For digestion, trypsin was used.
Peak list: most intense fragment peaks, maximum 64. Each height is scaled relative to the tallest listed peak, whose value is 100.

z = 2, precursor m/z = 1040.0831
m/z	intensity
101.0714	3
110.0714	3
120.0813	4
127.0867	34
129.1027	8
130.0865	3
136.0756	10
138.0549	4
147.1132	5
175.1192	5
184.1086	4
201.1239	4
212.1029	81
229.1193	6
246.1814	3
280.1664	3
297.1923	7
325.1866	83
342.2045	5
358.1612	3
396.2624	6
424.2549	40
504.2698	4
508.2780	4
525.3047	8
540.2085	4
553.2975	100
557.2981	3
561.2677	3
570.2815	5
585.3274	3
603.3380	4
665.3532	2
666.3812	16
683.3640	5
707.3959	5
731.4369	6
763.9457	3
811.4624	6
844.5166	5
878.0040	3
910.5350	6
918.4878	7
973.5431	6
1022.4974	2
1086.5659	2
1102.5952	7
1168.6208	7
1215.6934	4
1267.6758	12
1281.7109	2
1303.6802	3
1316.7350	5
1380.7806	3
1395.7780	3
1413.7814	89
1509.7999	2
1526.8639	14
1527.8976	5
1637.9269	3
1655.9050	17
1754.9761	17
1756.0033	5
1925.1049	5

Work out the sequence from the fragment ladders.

The precursor sits at m/z 1040.0831 with charge 2+, so the neutral mass is 2078.152 Da.

In the y series, reading runs from the C-terminus and begins at water plus a proton (19.018):
y1 147.1132: +128.0954 = K
y2 246.1814: +99.0682 = V
y4 504.2698: +258.0884 = a gap consistent with E + E
y5 603.3380: +99.0682 = V
y6 731.4369: +128.0989 = K
y7 844.5166: +113.0797 = L/I
y8 973.5431: +129.0265 = E
y9 1102.5952: +129.0521 = E
y10 1215.6934: +113.0982 = L/I
y11 1316.7350: +101.0416 = T
y12 1413.7814: +97.0464 = P
y13 1526.8639: +113.0825 = L/I
y14 1655.9050: +129.0411 = E
y15 1754.9761: +99.0711 = V
MH+ - last y ion: 324.18 = a gap (residues unknown)

Take a proton (1.007) as the start and read the b series from the N-terminus:
b2 212.1029: +211.0956 = tentatively N + P, order unknown
b3 325.1866: +113.0837 = L/I
b4 424.2549: +99.0683 = V
b5 553.2975: +129.0426 = E
b6 666.3812: +113.0837 = L/I

What the steps support is <211.0956>LVELPTLEELKV<258.0884>VK; they leave the rest open. Any L could be I.

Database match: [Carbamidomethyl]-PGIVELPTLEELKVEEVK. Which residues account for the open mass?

211.0956 = [Carbamidomethyl]-PG (calculated 211.096)
258.0884 = EE (calculated 258.085)
The whole peptide comes to 2078.151 Da, against 2078.152 measured.

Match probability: 90%
Fragment matches:
- 147.1132: y1
- 246.1814: y2
- 504.2698: y4
- 603.3380: y5
- 731.4369: y6
- 844.5166: y7
- 973.5431: y8
- 1102.5952: y9
- 1215.6934: y10
- 1316.7350: y11
- 1413.7814: y12
- 707.3959: y12++
- 1526.8639: y13
- 763.9457: y13++
- 1655.9050: y14
- 1754.9761: y15
- 878.0040: y15++
- 1925.1049: y17
- 212.1029: b2
- 325.1866: b3
- 424.2549: b4
- 553.2975: b5
- 666.3812: b6
- 129.1027: y1-H2O
- 130.0865: y1-NH3
- 585.3274: y5-H2O
- 1395.7780: y12-H2O
- 1637.9269: y14-H2O
- 127.0867: a1
- 184.1086: a2
- 297.1923: a3
- 396.2624: a4
- 525.3047: a5
- 201.1239: internal VE-CO
- 229.1193: internal VE
- 342.2045: internal IVE
- 358.1612: internal VEE
- 570.2815: internal PTLEE
- 683.3640: internal PTLEEL